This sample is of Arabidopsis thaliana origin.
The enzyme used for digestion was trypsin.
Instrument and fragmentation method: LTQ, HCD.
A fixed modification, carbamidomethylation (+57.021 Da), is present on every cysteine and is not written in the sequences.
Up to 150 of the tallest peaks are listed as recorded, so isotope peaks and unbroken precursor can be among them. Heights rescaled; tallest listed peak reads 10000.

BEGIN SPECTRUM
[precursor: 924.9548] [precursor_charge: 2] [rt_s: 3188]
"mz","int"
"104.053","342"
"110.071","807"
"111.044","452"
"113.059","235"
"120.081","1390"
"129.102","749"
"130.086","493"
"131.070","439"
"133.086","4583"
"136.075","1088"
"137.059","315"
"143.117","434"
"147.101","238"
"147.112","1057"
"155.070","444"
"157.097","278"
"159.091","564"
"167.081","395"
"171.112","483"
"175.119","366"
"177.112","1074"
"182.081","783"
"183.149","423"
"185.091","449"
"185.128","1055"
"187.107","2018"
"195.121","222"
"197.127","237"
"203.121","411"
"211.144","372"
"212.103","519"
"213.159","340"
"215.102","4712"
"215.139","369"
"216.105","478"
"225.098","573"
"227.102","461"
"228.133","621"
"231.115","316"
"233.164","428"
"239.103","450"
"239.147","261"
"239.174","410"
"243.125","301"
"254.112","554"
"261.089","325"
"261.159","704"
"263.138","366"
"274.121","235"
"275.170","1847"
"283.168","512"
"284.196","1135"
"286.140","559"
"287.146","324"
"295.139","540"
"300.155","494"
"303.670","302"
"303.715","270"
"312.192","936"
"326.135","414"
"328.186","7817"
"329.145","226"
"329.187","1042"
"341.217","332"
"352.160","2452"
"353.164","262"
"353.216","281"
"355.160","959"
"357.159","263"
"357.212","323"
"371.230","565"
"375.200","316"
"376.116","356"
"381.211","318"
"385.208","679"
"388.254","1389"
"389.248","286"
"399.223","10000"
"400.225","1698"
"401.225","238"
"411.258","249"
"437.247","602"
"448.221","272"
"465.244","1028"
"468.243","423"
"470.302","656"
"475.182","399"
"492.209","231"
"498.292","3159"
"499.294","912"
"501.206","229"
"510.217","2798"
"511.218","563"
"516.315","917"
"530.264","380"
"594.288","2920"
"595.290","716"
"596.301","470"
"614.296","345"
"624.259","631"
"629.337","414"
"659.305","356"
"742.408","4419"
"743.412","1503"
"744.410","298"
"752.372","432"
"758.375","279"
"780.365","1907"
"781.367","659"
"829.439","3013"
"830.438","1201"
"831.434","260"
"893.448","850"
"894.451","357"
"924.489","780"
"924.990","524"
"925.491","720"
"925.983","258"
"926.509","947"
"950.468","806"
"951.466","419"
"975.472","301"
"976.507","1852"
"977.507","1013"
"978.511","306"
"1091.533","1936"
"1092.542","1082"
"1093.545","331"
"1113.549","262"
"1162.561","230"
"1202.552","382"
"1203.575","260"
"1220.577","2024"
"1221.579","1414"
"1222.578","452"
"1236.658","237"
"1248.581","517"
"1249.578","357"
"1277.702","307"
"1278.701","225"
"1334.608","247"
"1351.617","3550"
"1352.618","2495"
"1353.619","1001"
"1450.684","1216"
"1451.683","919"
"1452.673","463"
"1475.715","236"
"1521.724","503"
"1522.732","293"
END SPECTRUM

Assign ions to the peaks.
147.11 y1; 275.17 y3; 388.25 y4; 516.32 y5; 742.41 y7; 829.44 y8; 976.51 y9; 1091.53 y10; 1220.58 y11; 1351.62 y12; 1450.68 y13; 1521.72 y14; 215.10 b2; 328.19 b3; 399.22 b4; 498.29 b5; 629.34 b6; 758.38 b7; 129.10 y1-H2O; 130.09 y1-NH3; 371.23 y4-NH3; 381.21 b4-H2O; 187.11 a2; 143.12 internal AV-CO; 157.10 internal SP-CO; 167.08 internal SP-H2O; 171.11 internal AV; 185.09 internal SP; 185.13 internal LA; 203.12 internal VM-CO; 213.16 internal VL; 227.10 internal PE; 231.12 internal VM; 261.09 internal ME; 284.20 internal VLA; 355.16 internal PEQ; 376.12 internal MED; 468.24 internal PEQL; 475.18 internal VMED; 596.30 internal PEQLGA; 104.05 imm M; 120.08 imm F; 216.11 b2 isotope; 329.19 b3 isotope; 400.23 b4 isotope; 499.29 b5 isotope; 743.41 y7 isotope; 744.41 y7 2nd isotope; 830.44 y8 isotope; 977.51 y9 isotope; 978.51 y9 2nd isotope; 1092.54 y10 isotope; 1093.55 y10 2nd isotope; 1221.58 y11 isotope; 1222.58 y11 2nd isotope; 1352.62 y12 isotope; 1353.62 y12 2nd isotope; 1451.68 y13 isotope; 1522.73 y14 isotope

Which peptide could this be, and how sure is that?
DVLAVMEDFSPEQLGAK (prob. 99%)

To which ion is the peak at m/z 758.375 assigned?
Ion: b7. m/z: 758.375. Corresponds to the first 7 residues (DVLAVME), charge 1+.

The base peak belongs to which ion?
At m/z 399.223 the ion is b4, which denotes the first 4 residues (DVLA), charge 1+.

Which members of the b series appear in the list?
b2, b3, b4, b5, b6 and b7.